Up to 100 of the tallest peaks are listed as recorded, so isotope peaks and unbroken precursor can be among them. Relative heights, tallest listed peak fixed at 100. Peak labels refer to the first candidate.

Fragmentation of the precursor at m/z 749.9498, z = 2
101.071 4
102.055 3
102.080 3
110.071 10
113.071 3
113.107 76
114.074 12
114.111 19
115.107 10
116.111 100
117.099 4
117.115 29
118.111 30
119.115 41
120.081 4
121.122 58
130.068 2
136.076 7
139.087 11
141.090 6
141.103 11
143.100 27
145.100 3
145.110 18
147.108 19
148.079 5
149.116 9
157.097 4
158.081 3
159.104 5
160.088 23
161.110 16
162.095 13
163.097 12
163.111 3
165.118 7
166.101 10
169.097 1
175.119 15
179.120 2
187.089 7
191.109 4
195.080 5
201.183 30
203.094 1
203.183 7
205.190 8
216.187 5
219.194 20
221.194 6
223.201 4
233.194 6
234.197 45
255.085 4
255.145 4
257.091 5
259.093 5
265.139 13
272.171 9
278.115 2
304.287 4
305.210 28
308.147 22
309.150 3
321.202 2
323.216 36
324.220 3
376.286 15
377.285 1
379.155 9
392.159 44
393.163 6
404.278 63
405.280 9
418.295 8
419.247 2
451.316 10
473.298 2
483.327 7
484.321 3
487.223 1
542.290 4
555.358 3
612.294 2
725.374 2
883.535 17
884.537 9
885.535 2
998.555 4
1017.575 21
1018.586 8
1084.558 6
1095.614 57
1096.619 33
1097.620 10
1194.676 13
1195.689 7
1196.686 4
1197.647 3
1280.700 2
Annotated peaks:
113.107 → reporter
114.111 → reporter
115.107 → reporter
116.111 → reporter
117.115 → reporter
118.111 → reporter
119.115 → reporter
121.122 → reporter
175.119 → y1
255.145 → y2-NH3
272.171 → y2
305.210 → whole tag
376.286 → a1
404.278 → b1
405.280 → b1 isotope
483.327 → b2-H2O
484.321 → y4
555.358 → y5
883.535 → y9
884.537 → y9 isotope
885.535 → y9 2nd isotope
998.555 → y10
1095.614 → y11
1096.619 → y11 isotope
1097.620 → y11 2nd isotope
Matches:
1. [iTRAQ8plex]-VPDGATVALVPR [very high]
Formula: C60[13C]7H115N18[15N]O19 | Explained intensity: 49% | Bond coverage: 7 of 11 | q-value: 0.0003 | Observed mass: 1497.885 Da

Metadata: Sample from Acanthochromis polyacanthus. Recorded for this sample: material: whole brain; time: juvenile, 5 weeks old; extract: protein, tryptic peptides, SCX fractionated; mixed channels: control and elevated CO2 (short-term, long-term, inter-generational) for sensitive and tolerant parental phenotypes. The digesting enzyme was trypsin. The mass spectrometer was Q Exactive HF.